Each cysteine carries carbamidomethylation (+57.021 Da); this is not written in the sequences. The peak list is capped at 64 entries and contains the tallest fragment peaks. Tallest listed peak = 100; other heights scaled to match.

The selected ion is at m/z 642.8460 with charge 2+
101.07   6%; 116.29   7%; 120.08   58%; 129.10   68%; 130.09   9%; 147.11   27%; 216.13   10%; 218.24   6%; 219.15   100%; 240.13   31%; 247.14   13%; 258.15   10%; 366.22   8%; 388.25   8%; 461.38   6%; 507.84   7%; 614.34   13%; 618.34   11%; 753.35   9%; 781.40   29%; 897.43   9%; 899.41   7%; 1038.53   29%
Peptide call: FVEKYTELQK - 99%
Chemical formula: C60H93N13O18 | Error: +1.0 ppm | Explained intensity: 79% | Cleavages seen: 5 of 9 | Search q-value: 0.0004 | From protein: Small ribosomal subunit protein mS23 (MRPS23, Q9Y3D9) | Location: 99-108 | Protein's organism: Homo sapiens | Neutral mass: 1283.677 Da | Order taken from the database: F1-V2, E3-K4, T6-E7, L8-Q9
What each peak is: y1 = 147.11; y3 = 388.25; y5 = 618.34; y6 = 781.40; y8 = 1038.53; b2 = 247.14; b7 = 897.43; y1-H2O = 129.10; y1-NH3 = 130.09; y2-NH3 = 258.15; a2 = 219.15; immonium Q = 101.07; immonium F = 120.08

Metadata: Sample organism: Homo sapiens. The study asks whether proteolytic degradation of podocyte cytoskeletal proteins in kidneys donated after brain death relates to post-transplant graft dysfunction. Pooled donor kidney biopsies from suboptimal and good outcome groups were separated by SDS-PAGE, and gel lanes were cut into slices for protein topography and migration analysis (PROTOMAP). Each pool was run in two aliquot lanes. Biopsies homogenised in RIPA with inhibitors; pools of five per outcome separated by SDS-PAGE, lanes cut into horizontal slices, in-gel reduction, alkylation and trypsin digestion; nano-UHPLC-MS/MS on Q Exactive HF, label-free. Recorded for this sample: run type: fraction series; material: kidney cortex biopsy, pooled; fraction: gel slice 19. Proteins were cut into peptides with trypsin. The data come from Q Exactive HF.